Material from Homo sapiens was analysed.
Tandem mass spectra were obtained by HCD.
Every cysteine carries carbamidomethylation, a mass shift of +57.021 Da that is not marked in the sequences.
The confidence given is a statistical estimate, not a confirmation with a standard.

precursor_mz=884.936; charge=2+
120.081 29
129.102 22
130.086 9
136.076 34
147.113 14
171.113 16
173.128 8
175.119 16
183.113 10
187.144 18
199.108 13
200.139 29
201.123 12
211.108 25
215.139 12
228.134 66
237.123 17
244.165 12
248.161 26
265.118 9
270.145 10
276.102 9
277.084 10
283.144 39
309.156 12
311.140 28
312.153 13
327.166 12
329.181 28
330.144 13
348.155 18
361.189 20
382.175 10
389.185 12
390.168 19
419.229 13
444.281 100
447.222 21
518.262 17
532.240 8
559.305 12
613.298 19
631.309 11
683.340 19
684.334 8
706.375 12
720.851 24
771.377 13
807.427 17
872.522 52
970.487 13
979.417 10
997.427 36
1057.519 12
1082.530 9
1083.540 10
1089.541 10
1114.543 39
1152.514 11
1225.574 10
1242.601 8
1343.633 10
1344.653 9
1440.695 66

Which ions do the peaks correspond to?
147.11: y1; 248.16: y2; 444.28: y4; 559.31: y5; 706.38: y6; 807.43: y7; 970.49: y8; 1057.52: y9; 1114.54: y10; 1242.60: y11; 1343.63: y12; 1440.70: y13; 720.85: y13++; 771.38: y14++; 228.13: b2; 329.18: b3; 129.10: y1-H2O; 130.09: y1-NH3; 1225.57: y11-NH3; 613.30: y11-NH3++; 211.11: b2-NH3; 312.15: b3-NH3; 200.14: a2; 171.11: int. TP-CO; 173.13: int. VT-CO; 183.11: int. VT-H2O; 187.14: int. LT-CO; 199.11: int. TP; 201.12: int. VT; 215.14: int. LT; 237.12: int. YT-CO; 265.12: int. YT; 309.16: int. PTQ-H2O; 327.17: int. PTQ; 120.08: immonium F; 136.08: immonium Y

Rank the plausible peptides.
NLTPTQGSYTFDPVTK
Probability: 0.99

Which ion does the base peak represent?
m/z 444.281 corresponds to y4, i.e. the last 4 residues (PVTK), charge 1+.

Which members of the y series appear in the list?
y1, y2, y4, y5, y6, y7, y8, y9, y10, y11, y12, y13 and y14.